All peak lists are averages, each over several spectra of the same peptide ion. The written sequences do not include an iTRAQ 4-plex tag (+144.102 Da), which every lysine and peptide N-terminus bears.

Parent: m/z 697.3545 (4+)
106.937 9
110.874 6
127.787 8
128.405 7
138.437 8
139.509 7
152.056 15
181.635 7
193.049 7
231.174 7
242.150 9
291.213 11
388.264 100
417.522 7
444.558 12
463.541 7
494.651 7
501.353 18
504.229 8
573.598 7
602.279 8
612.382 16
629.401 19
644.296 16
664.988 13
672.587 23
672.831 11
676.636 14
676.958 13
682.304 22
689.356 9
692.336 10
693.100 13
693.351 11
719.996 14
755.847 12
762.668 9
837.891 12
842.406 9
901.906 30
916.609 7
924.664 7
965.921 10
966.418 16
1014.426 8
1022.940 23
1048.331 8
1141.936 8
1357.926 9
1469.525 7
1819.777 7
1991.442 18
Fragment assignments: 291.213 y1+, 388.264 y2+, 501.353 y3+, 629.401 y4+, 755.847 b12++, 504.229 b12+++, 901.906 b14++, 965.921 b15++, 644.296 b15+++, 1022.940 b16++, 682.304 b16+++, 719.996 b17+++, 762.668 b18+++, 612.382 y4-NH3+, 1014.426 b16-NH3++, 693.100 precursor-NH3++++, 242.150 int. IQ, 693.351 precursor-NH3++++ 13C, 966.418 b15++ 13C
Top candidate: QAHADHHNINNNYEQNIQIPK (probable)
Chemical formula: C114[13C]6H184N38[15N]2O37
Share of listed intensity explained: 54%
Bonds covered: 8 of 20

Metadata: Species of origin: Plasmodium falciparum. Frag. method: HCD.